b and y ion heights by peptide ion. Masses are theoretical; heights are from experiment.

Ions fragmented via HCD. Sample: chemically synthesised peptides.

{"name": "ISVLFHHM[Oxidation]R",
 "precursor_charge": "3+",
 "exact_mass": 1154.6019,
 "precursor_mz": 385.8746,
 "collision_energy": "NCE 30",
 "Mz": [175.119, 201.123, 230.110, 298.640, 300.192, 322.154, 372.174, 428.716, 459.213, 478.250, 521.766, 560.344, 596.272, 743.341, 856.425],
 "height": [29, 26, 3, 96, 59, 23, 70, 81, 100, 27, 66, 3, 84, 70, 34],
 "ion": ["y1", "b2", "y3²⁺", "y4²⁺", "b3", "y2", "y5²⁺", "y6²⁺", "y3", "y7²⁺", "y8²⁺", "b5", "y4", "y5", "y6"]}

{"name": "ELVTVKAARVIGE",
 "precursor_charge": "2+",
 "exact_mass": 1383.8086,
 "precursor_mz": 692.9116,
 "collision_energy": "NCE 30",
 "Mz": [148.060, 205.082, 243.134, 318.166, 342.202, 422.256, 443.250, 471.790, 484.798, 522.314, 534.332, 542.318, 571.848, 573.336, 590.874, 619.385, 628.390, 644.373, 715.410, 741.451, 812.488, 843.505, 942.573, 1043.621, 1067.657, 1142.689],
 "height": [14, 5, 60, 3, 21, 16, 22, 7, 7, 45, 10, 7, 51, 8, 20, 7, 19, 24, 73, 6, 2, 100, 36, 56, 2, 18],
 "ion": ["y1", "y2", "b2", "y3", "b3", "y8²⁺", "b4", "y9²⁺", "b9²⁺", "y10²⁺", "b10²⁺", "b5", "y11²⁺", "y5", "b11²⁺", "b12²⁺", "y12²⁺", "y6", "y7", "b7", "b8", "y8", "y9", "y10", "b10", "y11"]}

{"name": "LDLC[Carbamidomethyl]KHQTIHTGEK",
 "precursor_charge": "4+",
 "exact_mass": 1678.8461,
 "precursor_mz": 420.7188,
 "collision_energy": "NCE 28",
 "Mz": [147.113, 217.616, 229.118, 276.155, 286.145, 333.177, 350.849, 393.211, 393.547, 416.217, 434.225, 446.891, 457.241, 484.586, 511.921, 522.928, 525.770, 555.292, 571.283, 589.817, 623.822, 669.833, 684.367, 726.375, 767.387, 785.415, 913.474, 996.493, 1050.533],
 "height": [12, 2, 21, 2, 8, 8, 1, 3, 2, 22, 19, 20, 4, 56, 5, 100, 26, 1, 17, 16, 2, 40, 6, 2, 2, 7, 4, 1, 3],
 "ion": ["y1", "y4²⁺", "b2", "y2", "y5²⁺", "y3", "y9³⁺", "y7²⁺", "y10³⁺", "b10³⁺", "y4", "y11³⁺", "y8²⁺", "y12³⁺", "b13³⁺", "y13³⁺", "y9²⁺", "b9²⁺", "y5", "y10²⁺", "b10²⁺", "y11²⁺", "y6", "y12²⁺", "b6", "y7", "y8", "b8", "y9"]}

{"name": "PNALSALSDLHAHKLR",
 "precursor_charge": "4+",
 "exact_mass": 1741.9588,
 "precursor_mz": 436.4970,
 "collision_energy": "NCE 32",
 "Mz": [175.119, 212.103, 277.182, 283.140, 288.203, 292.184, 312.701, 359.537, 381.230, 396.224, 397.232, 416.298, 437.772, 483.256, 495.286, 538.802, 553.357, 554.293, 595.344, 624.394, 630.862, 674.378, 730.920, 761.453, 874.537, 1076.596],
 "height": [19, 13, 1, 27, 7, 1, 2, 5, 28, 11, 4, 7, 31, 8, 20, 100, 20, 11, 22, 27, 5, 4, 1, 10, 1, 2],
 "ion": ["y1", "b2", "y4²⁺", "b3", "y2", "y7³⁺", "y5²⁺", "y9³⁺", "y6²⁺", "b4", "y10³⁺", "y3", "y7²⁺", "b5", "y8²⁺", "y9²⁺", "y4", "b6", "y10²⁺", "y5", "y11²⁺", "y12²⁺", "y13²⁺", "y6", "y7", "y9"]}

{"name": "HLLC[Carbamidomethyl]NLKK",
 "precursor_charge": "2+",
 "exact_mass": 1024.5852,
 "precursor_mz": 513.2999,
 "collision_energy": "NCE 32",
 "Mz": [147.113, 251.150, 275.208, 364.234, 388.292, 502.335, 524.265, 638.308, 662.365, 751.392, 775.449, 879.487, 888.534],
 "height": [88, 100, 22, 15, 4, 8, 9, 41, 20, 52, 93, 15, 53],
 "ion": ["y1", "b2", "y2", "b3", "y3", "y4", "b4", "b5", "y5", "b6", "y6", "b7", "y7"]}

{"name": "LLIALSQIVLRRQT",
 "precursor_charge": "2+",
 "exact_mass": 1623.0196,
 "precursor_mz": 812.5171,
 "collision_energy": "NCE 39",
 "Mz": [120.066, 227.175, 340.259, 404.225, 411.297, 524.381, 550.830, 607.372, 642.891, 673.410, 688.959, 699.433, 739.471, 752.988, 755.975, 772.479, 1100.653, 1213.738, 1284.775, 1397.859],
 "height": [3, 100, 33, 9, 24, 3, 3, 3, 7, 3, 9, 9, 12, 5, 5, 5, 9, 5, 7, 3],
 "ion": ["y1", "b2", "b3", "y3", "b4", "b5", "y9²⁺", "y10²⁺", "y11²⁺", "y5", "b12²⁺", "y12²⁺", "b7", "b13²⁺", "y13²⁺", "y6", "y9", "y10", "y11", "y12"]}

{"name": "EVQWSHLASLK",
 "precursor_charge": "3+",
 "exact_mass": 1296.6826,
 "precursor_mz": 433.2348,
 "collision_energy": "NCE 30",
 "Mz": [147.113, 229.118, 260.197, 334.708, 347.229, 378.224, 418.266, 471.264, 531.350, 535.293, 668.409, 755.441, 941.520],
 "height": [95, 9, 32, 80, 39, 100, 66, 68, 77, 5, 36, 68, 9],
 "ion": ["y1", "b2", "y2", "y6²⁺", "y3", "y7²⁺", "y4", "y8²⁺", "y5", "y9²⁺", "y6", "y7", "y8"]}

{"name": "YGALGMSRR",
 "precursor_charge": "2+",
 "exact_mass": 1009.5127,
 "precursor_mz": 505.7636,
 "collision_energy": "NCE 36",
 "Mz": [175.119, 221.092, 292.129, 303.661, 360.203, 395.721, 418.252, 424.232, 549.293, 606.314, 719.398, 790.435, 836.408, 847.457],
 "height": [57, 100, 64, 3, 18, 22, 4, 27, 3, 29, 10, 4, 8, 13],
 "ion": ["y1", "b2", "b3", "y5²⁺", "y6²⁺", "y7²⁺", "y3", "y8²⁺", "y4", "y5", "y6", "y7", "b8", "y8"]}